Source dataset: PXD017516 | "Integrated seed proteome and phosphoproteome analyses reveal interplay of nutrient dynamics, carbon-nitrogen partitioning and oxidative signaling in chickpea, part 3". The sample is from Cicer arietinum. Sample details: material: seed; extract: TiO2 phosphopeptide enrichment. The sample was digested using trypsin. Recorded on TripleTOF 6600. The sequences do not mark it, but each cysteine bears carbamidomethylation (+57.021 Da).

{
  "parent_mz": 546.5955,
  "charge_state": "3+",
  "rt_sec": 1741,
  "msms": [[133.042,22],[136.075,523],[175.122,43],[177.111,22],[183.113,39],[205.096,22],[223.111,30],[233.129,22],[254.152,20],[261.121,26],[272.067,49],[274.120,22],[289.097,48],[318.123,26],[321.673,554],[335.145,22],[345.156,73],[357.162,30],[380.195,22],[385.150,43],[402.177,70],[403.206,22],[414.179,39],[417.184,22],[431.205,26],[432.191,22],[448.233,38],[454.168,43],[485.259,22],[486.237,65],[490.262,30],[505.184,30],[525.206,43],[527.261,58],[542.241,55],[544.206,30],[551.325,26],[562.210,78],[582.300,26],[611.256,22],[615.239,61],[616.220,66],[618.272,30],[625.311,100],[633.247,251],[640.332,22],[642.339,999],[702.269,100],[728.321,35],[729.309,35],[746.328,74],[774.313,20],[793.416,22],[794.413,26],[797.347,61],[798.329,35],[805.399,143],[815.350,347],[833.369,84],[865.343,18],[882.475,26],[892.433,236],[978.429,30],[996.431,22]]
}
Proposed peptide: QCICALSYPPICR (90%)
PTMs: only the fixed ones
Matched intensity: 81%
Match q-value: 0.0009
Peak identities:
| m/z | ion |
|---|---|
| 175.122 | y1 |
| 335.145 | y2 |
| 448.233 | y3 |
| 642.339 | y5 |
| 321.673 | y5²⁺ |
| 805.399 | y6 |
| 403.206 | y6²⁺ |
| 892.433 | y7 |
| 289.097 | b2 |
| 402.177 | b3 |
| 562.210 | b4 |
| 633.247 | b5 |
| 746.328 | b6 |
| 833.369 | b7 |
| 996.431 | b8 |
| 318.123 | y2-NH3 |
| 431.205 | y3-NH3 |
| 625.311 | y5-NH3 |
| 272.067 | b2-NH3 |
| 385.150 | b3-NH3 |
| 544.206 | b4-H2O |
| 615.239 | b5-H2O |
| 616.220 | b5-NH3 |
| 728.321 | b6-H2O |
| 729.309 | b6-NH3 |
| 815.350 | b7-H2O |
| 978.429 | b8-H2O |
| 233.129 | internal YP-CO |
| 261.121 | internal YP |
| 274.120 | internal CI |
| 345.156 | internal ICA |
| 432.191 | internal CALS |
| 133.042 | C(cam) immonium |
| 136.075 | Y immonium |